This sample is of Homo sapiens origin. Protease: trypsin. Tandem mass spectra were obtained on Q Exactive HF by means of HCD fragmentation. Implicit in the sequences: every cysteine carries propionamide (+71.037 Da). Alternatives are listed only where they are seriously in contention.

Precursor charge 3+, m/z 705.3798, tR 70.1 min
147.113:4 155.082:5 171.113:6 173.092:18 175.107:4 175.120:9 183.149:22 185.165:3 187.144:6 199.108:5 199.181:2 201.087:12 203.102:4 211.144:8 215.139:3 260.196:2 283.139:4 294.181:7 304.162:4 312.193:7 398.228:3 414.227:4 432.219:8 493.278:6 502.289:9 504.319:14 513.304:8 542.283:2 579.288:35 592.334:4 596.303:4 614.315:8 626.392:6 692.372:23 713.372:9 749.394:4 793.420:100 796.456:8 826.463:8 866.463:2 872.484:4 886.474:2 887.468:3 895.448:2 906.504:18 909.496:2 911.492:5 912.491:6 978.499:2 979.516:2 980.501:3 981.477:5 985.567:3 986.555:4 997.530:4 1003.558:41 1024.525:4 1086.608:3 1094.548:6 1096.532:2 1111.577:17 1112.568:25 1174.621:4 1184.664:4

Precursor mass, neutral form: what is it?
The expression (m/z − 1.00728) × 3 evaluates to 2113.118 Da.

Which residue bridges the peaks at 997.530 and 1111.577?
The step is 114.047; asparagine (N) has residue mass 114.043 and matches it.

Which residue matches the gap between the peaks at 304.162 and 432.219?
The gap equals 128.057 and corresponds to glutamine (Q), which has a residue mass of 128.059.

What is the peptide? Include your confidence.
1) AEN[+0.9840]GKLVINGNPITIFQER (0.95)

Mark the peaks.
173.092 = a2; 175.120 = y1; 183.149 = int PI-CO; 187.144 = int IT-CO; 201.087 = b2; 211.144 = int PI; 215.139 = int IT; 294.181 = int PIT-H2O; 304.162 = y2; 312.193 = int PIT; 432.219 = y3; 493.278 = y8-H2O++; 579.288 = y4; 596.303 = b6-H2O; 614.315 = b6; 692.372 = y5; 793.420 = y6; 826.463 = b8; 906.504 = y7; 979.516 = b10-H2O; 980.501 = b10-NH3; 997.530 = b10; 1003.558 = y8; 1094.548 = b11-NH3; 1111.577 = b11; 1174.621 = y10